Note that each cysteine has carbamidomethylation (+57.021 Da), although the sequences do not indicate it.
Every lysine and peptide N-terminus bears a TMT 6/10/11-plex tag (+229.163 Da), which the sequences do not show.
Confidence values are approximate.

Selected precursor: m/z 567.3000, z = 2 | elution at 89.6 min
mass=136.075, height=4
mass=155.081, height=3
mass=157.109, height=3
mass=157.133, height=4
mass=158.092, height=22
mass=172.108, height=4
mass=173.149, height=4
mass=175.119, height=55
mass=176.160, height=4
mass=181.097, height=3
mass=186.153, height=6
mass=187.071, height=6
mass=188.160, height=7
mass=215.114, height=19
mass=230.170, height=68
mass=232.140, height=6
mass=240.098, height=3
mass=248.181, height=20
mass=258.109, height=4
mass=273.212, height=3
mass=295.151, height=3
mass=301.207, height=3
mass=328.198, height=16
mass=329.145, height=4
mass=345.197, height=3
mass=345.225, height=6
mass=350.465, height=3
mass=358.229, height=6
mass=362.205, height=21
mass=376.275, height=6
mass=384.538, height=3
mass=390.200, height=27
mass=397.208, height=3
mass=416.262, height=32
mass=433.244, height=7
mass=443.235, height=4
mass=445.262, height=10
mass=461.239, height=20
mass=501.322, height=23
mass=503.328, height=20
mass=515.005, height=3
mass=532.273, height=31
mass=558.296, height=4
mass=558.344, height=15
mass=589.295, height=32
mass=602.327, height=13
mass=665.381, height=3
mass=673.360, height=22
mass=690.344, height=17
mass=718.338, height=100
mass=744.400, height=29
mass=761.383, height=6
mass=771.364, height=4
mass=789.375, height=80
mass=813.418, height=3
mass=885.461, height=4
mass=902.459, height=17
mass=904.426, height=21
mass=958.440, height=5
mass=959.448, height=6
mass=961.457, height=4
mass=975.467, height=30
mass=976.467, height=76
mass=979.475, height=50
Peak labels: y1 +R (175.119) | y2 +G (232.140) | y3 +L (345.225) | y4 +A (416.262) | y6 +GE (602.327) | y7 +A (673.360) | y8 +A (744.400) | b1 +C (390.200) | b2 +A (461.239) | b3 +A (532.273) | b4 +G (589.295) | b5 +E (718.338) | b6 +A (789.375) | b7 +L (902.459) | y1-H2O (157.109) | y1-NH3 (158.092) | y2-NH3 (215.114) | y3-NH3 (328.198) | b6-H2O (771.364) | a1 (362.205) | a2 (433.244) | a5 (690.344) | a6 (761.383) | parent-H2O^2 (558.296) | int(GE) (187.071) | int(AGE-H2O) (240.098) | int(AGE) (258.109) | int(AAGE) (329.145) | cleaved tag (230.170)
Rank 1: CAAGEALGR
Assignment confidence: 0.99
Theoretical neutral mass: 1132.5862 Da
Precursor mass error: -0.6 ppm
Bond coverage: 8 of 8
Protein: HEAT repeat-containing protein 5B (HEATR5B, Q9P2D3)
Residues: 870-878
Order taken from the database: none

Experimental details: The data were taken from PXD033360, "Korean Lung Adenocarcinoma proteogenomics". Derived from Homo sapiens. Experimental condition: material: lung tissue; clinical group: never-smoker lung adenocarcinoma without EGFR or ALK alteration; extract: tryptic peptides, high-pH reversed-phase fraction, global proteome; fraction: 24. The proteins underwent trypsin digestion. Peptides were fragmented with HCD and the spectra were recorded on Q Exactive.